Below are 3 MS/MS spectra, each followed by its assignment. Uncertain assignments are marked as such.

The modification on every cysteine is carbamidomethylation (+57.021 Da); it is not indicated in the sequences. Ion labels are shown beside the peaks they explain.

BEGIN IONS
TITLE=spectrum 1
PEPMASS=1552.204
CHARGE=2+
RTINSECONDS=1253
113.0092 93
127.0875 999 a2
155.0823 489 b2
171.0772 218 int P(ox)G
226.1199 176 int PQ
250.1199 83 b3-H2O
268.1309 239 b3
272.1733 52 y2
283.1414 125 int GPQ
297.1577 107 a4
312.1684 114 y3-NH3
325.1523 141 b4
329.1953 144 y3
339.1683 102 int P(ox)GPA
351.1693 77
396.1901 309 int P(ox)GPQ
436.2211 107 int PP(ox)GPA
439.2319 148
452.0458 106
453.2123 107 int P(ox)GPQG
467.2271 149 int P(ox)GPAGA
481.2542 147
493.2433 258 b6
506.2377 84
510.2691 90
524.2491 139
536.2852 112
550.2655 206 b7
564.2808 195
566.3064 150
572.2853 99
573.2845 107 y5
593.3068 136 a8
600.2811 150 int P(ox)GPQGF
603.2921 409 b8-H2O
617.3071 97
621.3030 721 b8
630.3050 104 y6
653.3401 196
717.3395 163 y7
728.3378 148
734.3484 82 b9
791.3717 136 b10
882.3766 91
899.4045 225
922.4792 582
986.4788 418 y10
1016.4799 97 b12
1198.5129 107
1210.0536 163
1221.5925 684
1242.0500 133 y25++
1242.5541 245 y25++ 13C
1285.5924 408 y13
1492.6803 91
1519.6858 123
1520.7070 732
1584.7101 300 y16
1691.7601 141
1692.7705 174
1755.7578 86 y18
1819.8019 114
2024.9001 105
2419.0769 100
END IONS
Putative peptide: GPP(ox)GPAGAP(ox)GPQGFQGNP(ox)GEP(ox)GEP(ox)GVSGP(ox)MGPR - 40% or GPP(ox)GPAGAP(ox)GPQGFQGNP(ox)GEP(ox)GEP(ox)GVSGPM(ox)GPR - 25% or GP(ox)PGPAGAP(ox)GPQGFQGNP(ox)GEP(ox)GEP(ox)GVSGP(ox)MGPR - 5%
The fragments leave the site open.

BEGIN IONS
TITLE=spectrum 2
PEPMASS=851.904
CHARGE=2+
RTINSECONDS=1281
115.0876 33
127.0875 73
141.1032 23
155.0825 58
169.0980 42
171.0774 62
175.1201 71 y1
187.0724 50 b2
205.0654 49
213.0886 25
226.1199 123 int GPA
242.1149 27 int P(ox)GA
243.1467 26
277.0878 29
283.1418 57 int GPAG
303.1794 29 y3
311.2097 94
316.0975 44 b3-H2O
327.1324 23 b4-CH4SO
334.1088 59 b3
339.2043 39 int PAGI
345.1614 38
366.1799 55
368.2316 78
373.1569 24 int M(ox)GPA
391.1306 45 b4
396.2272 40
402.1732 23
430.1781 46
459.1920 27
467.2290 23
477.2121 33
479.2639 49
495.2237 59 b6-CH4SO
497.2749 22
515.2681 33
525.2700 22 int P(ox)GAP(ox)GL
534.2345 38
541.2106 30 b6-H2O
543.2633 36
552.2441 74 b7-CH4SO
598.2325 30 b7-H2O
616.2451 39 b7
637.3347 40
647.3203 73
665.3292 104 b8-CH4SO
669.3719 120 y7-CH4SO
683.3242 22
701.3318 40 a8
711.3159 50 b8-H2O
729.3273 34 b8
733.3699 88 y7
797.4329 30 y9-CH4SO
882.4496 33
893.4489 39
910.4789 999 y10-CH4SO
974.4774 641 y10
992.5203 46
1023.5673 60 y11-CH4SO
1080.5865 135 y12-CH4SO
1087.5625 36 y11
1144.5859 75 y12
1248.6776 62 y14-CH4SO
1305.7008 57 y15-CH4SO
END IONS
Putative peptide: GEM(ox)GPAGIP(ox)GAP(ox)GLM(ox)GAR - 40%

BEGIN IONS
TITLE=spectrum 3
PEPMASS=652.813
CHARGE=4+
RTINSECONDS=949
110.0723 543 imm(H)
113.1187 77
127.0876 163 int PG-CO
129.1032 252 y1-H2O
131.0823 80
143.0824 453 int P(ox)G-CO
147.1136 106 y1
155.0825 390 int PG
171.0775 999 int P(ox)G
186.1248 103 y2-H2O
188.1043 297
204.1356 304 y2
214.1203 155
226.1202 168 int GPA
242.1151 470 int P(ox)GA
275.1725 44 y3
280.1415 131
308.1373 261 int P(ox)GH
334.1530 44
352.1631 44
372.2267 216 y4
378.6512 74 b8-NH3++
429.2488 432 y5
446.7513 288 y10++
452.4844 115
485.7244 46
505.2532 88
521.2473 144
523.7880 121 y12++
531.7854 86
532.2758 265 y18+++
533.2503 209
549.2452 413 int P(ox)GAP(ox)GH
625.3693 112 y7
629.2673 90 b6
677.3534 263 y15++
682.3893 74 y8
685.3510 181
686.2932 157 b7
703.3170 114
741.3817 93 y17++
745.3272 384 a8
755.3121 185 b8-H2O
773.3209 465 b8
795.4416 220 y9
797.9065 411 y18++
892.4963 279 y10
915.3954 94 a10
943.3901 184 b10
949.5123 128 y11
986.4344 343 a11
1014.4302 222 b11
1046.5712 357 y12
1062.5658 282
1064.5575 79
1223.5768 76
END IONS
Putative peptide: GDRGENGSP(ox)GAP(ox)GAP(ox)GHPGPP(ox)GPVGPAGK - 55% or GDRGENGSP(ox)GAP(ox)GAPGHP(ox)GPP(ox)GPVGPAGK - 15%
The fragments leave the site open.

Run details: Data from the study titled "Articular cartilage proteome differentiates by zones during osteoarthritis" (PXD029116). The sample was obtained from Homo sapiens. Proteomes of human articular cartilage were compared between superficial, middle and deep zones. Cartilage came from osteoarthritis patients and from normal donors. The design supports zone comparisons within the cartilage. Laser microdissection of cartilage zones, in situ trypsin digestion with RapiGest, label-free data-dependent LC-MS/MS on Q Exactive with Dionex Ultimate 3000 nanoLC. Recorded for this sample: material: articular cartilage; extract: middle zone. Protease for the digest: trypsin. The instrument used was Q Exactive.